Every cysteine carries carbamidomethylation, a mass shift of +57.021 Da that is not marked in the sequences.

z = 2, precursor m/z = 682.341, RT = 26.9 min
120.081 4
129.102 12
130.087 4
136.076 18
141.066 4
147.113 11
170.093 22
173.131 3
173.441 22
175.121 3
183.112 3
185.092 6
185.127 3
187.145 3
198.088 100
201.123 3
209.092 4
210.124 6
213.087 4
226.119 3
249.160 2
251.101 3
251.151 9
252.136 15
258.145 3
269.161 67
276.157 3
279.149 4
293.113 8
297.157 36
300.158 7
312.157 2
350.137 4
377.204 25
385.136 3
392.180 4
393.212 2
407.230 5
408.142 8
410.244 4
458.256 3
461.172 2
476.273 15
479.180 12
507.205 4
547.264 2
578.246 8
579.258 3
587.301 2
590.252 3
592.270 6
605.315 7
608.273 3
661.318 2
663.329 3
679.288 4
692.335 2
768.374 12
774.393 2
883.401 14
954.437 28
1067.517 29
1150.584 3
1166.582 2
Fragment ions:
ion	m/z
y1-H2O	129.10
y1-NH3	130.09
immonium Y	136.08
b1	141.07
y1	147.11
a2	170.09
int. VT-CO	173.13
int. VT-H2O	183.11
int. IA	185.13
b2	198.09
int. VT	201.12
y2-H2O	258.15
a3	269.16
y2	276.16
b3-H2O	279.15
int. YE	293.11
b3	297.16
int. IAD	300.16
int. ADY	350.14
y3	377.20
int. YEV	392.18
b4-NH3	393.21
int. DYE	408.14
b4	410.24
y4-H2O	458.26
y4	476.27
int. ADYE	479.18
y5-H2O	587.30
y5	605.32
y6	768.37
y7	883.40
y8	954.44
y9	1067.52
y10	1166.58
Ranked matches:
1. (+26)-NGVIADYEVTEK | 0.85
Source protein: Cell shape-determining protein MreB (ppx, D5RDX3)
Stretches of unproven order: none

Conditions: The sample comes from Fusobacterium nucleatum subsp. nucleatum ATCC 23726. Recorded for this sample: strain: ATCC 23726. Peptides were generated by digestion with trypsin. Fragmentation: HCD; instrument: Orbitrap Fusion.